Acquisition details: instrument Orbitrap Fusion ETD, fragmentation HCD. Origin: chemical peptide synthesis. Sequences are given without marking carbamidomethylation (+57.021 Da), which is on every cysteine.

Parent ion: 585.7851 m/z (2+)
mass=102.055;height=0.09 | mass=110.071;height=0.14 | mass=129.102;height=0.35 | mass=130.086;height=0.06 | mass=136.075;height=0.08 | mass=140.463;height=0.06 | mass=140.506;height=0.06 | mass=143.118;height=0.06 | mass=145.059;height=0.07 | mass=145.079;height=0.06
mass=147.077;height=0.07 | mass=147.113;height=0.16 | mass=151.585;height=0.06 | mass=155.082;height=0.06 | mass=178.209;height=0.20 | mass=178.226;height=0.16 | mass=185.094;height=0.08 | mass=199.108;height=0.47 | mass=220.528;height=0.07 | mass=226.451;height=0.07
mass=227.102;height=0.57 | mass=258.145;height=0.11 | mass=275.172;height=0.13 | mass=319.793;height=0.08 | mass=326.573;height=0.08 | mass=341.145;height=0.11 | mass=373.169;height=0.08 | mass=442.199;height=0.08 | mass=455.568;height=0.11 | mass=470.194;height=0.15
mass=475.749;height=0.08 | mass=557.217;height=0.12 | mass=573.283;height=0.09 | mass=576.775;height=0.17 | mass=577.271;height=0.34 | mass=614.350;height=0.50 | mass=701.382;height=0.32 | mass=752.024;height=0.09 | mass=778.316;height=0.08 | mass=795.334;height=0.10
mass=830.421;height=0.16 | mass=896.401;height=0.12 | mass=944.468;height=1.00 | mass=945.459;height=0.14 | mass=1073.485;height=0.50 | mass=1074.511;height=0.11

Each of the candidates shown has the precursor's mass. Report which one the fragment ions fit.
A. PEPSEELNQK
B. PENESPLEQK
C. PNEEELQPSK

PENESPLEQK, option B. The number of matched b and y ions is 6 for A, 11 for B and 6 for C.

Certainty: secure, 99%
Assigned peaks: 102.06 imm. E; 129.10 y1-H2O; 130.09 y1-NH3; 147.11 y1; 185.09 int SP; 199.11 a2; 227.10 b2; 258.15 y2-NH3; 275.17 y2; 341.15 b3; 442.20 a4; 470.19 b4; 557.22 b5; 576.78 p-H2O++; 577.27 p-NH3++; 614.35 y5; 701.38 y6; 830.42 y7; 896.40 b8; 944.47 y8; 945.46 y8 isotope